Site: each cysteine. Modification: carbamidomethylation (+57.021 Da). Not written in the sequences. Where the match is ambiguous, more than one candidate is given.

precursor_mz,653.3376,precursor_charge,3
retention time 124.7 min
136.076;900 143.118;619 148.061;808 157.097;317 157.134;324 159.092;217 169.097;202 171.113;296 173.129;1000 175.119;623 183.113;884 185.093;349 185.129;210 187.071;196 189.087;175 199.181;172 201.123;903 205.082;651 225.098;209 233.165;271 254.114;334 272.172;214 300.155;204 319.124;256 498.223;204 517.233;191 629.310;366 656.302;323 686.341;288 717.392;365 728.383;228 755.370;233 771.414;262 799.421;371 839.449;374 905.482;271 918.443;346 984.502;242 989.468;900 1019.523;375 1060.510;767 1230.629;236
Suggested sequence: LSEADIVAVAAYVHSLGGGE
Estimated probability: 0.90
Elemental formula: C86H136N22O30; Monoisotopic mass: 1956.9793 Da; Mass error: +6.0 ppm; Intensity explained: 64%; Backbone bonds with an ion: 12 of 19; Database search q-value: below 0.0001; Organism: Paracoccus denitrificans; Precursor neutral mass: 1956.991 Da; Order not shown by the fragments: L1-S2, E3-I6, H14-L16
Labelled peaks:
136.076,immonium Y
143.118,int VA-CO
148.061,y1
171.113,int VA
173.129,a2
183.113,b2-H2O
187.071,y2-H2O
201.123,b2
205.082,y2
225.098,int HS
300.155,int ADI
319.124,y4
498.223,b5-H2O
629.310,b6
656.302,y7
728.383,b7
755.370,y8
799.421,b8
918.443,y9
989.468,y10
1060.510,y11

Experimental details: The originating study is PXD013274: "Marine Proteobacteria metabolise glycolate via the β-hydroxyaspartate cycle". The sample derives from Paracoccus denitrificans PD1222. Recorded for this sample: strain: PD1222; material: cells; time: mid-exponential phase; extract: SDS lysate, tryptic peptides (SP3). Digest: trypsin. For these measurements the instrument was Q Exactive.